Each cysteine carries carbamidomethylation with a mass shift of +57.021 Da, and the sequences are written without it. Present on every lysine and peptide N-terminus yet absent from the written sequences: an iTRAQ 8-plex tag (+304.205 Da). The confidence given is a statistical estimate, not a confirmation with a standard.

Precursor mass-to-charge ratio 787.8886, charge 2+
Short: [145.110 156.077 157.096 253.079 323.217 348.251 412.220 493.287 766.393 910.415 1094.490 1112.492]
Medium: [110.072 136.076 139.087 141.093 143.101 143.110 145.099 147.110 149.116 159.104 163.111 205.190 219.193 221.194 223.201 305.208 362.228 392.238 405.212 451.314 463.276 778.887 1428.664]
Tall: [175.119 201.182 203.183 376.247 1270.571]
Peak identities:
175.119: y1 +R
405.212: y3 +TE
910.415: y7
1112.492: y8 +W(ox)
362.228: b1 +G
463.276: b2 +T
766.393: b4 +W(ox)T
1094.490: y8-H2O
778.887: precursor-H2O++
305.208: cleaved tag
Matches:
1. GTW(ox)TFQETER | 0.90
Modified residues: oxidation on W3; Elemental formula: C62[13C]7H103N18[15N]O23; Precursor mass error: -3.4 ppm; Share of listed intensity explained: 21%; Backbone bonds with an ion: 6 of 9; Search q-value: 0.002; Observed mass: 1573.763 Da

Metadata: Sample origin: Penaeus vannamei. Hepatopancreas protein extraction, iTRAQ labelling of pooled subgroups (3 per group), LC-MS/MS on a Q Exactive HF. Sample details: material: hepatopancreas; treatment: white spot syndrome virus infection; time: 12 h post infection. The sample was digested using trypsin. Data were collected on Q Exactive HF.